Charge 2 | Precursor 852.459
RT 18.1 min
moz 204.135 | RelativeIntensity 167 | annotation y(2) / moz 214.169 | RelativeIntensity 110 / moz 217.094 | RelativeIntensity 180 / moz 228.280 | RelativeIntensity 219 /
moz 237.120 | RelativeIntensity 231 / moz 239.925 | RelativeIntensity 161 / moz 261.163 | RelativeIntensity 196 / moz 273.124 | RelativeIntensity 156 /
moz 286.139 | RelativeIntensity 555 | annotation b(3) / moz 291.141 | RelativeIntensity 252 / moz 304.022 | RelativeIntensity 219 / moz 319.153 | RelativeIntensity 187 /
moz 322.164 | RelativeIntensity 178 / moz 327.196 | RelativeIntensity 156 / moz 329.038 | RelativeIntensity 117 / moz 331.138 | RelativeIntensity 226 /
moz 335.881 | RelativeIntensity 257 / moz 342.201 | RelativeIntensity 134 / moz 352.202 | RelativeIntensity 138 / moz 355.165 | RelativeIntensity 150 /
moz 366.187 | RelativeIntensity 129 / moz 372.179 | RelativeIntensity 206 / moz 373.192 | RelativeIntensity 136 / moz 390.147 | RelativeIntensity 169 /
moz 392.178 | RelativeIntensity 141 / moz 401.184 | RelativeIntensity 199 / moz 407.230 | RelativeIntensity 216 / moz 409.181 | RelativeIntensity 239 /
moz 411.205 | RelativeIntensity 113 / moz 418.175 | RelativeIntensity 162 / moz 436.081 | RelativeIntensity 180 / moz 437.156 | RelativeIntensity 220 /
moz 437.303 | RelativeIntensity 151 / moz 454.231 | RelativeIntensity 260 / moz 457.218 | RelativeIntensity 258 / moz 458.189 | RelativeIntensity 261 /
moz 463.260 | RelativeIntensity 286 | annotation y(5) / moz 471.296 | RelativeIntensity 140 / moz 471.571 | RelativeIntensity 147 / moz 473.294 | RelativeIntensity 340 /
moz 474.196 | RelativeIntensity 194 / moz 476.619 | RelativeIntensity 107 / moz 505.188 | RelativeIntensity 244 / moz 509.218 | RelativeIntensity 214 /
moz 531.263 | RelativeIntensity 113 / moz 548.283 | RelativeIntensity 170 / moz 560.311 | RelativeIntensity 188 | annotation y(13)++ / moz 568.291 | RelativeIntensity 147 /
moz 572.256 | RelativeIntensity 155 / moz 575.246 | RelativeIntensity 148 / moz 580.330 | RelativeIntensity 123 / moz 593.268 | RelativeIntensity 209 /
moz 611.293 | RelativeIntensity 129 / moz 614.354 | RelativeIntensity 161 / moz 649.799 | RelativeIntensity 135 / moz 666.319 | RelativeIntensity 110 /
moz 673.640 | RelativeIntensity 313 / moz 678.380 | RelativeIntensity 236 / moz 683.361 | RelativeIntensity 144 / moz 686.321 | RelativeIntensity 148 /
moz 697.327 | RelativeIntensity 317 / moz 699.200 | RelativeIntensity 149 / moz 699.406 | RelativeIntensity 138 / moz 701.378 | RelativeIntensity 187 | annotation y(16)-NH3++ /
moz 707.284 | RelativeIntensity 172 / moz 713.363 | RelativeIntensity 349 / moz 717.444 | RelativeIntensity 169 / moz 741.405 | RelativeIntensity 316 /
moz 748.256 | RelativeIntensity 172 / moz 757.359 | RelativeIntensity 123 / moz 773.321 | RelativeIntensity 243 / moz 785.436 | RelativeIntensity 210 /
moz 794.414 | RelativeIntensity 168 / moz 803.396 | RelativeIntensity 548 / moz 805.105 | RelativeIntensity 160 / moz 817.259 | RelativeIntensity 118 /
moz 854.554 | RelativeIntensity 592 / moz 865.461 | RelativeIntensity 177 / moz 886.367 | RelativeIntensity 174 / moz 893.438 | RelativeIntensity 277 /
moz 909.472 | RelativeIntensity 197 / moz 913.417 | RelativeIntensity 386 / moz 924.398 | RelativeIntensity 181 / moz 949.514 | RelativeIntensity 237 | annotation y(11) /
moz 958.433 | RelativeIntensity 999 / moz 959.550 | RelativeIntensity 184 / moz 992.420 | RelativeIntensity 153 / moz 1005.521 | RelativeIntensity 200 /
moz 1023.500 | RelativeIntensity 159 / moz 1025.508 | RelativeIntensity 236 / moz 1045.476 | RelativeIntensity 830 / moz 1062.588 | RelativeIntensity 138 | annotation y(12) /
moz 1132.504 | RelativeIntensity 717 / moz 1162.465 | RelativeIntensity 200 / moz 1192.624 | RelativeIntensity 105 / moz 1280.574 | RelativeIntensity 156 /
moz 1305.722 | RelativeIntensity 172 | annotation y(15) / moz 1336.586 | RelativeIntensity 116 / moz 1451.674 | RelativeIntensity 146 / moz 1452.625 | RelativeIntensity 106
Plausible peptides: {"IDGLVSGIGTGGTITGTGK": "highly likely"}
Modified residues: none
Chemical formula: C72H126N20O27
Calculated monoisotopic mass: 1702.9101 Da
Share of listed intensity explained: 9%
Backbone bonds with an ion: 7 of 18
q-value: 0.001
Observed mass: 1702.903 Da

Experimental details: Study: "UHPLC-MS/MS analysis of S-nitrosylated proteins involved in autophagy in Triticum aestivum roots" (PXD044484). The sample under study is from Triticum aestivum. Conditions of this sample: strain: Kazanskaya Yubileinaya; material: root tips; extract: water-soluble proteins, in-gel trypsin digest of excised gel band. The peptides result from digestion with trypsin. MS instrument: timsTOF Pro 2.